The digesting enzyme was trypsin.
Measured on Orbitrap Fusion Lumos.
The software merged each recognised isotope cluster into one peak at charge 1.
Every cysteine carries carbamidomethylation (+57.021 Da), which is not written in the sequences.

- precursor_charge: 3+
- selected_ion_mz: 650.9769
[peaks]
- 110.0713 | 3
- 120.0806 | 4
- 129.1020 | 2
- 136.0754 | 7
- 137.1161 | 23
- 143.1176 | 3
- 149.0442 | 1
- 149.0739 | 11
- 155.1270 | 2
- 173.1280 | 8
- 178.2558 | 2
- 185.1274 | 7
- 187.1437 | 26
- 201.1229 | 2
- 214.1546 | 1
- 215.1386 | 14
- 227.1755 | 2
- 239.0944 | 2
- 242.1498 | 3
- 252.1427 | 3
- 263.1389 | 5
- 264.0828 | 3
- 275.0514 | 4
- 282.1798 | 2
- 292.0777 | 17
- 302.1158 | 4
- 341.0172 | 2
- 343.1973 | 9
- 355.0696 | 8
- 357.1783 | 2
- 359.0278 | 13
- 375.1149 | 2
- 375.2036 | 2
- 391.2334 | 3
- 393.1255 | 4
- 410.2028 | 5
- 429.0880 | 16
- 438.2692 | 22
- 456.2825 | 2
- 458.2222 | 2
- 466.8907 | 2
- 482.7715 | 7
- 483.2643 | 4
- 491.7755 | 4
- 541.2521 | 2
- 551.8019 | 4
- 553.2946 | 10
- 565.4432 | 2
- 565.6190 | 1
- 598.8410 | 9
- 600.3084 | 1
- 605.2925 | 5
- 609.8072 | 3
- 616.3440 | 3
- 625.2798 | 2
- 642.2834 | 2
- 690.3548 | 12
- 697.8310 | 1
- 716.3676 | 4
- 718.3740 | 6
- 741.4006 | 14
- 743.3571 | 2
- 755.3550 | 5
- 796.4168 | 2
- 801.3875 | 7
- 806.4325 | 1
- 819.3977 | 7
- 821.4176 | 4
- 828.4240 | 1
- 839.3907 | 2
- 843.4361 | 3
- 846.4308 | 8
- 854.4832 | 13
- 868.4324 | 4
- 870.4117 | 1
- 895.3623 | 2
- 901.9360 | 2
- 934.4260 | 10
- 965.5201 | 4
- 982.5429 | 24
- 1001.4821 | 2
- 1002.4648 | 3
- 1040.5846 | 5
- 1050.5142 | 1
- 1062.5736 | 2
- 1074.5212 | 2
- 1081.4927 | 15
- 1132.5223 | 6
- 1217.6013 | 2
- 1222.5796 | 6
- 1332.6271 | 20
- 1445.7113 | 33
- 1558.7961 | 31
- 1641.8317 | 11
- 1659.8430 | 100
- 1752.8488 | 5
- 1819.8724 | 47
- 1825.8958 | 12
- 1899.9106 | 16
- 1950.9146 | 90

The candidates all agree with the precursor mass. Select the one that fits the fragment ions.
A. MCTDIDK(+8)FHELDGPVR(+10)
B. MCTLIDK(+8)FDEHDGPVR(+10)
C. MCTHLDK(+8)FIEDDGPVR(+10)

Candidate B, MCTLIDK(+8)FDEHDGPVR(+10). The counts of b and y ions that match are 8 for A, 18 for B and 8 for C.

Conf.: firm
What each peak is: 110.0713 [imm(H)], 120.0806 [imm(F)], 185.1274 [y1], 187.1437 [internal TL-28], 215.1386 [internal TL], 227.1755 [internal LI], 252.1427 [internal DK(+8)], 264.0828 [a2], 292.0777 [b2], 375.1149 [b3-18], 393.1255 [b3], 410.2028 [y7(2+)], 438.2692 [y4], 541.2521 [y9(2+)], 553.2946 [y5], 690.3548 [y6], 801.3875 [y7-18], 819.3977 [y7], 821.4176 [y14-18(2+)], 934.4260 [y8], 1081.4927 [y9], 1132.5223 [b9], 1217.6013 [y10], 1332.6271 [y11], 1445.7113 [y12], 1558.7961 [y13], 1641.8317 [y14-18], 1659.8430 [y14], 1819.8724 [y15], 1950.9146 [p]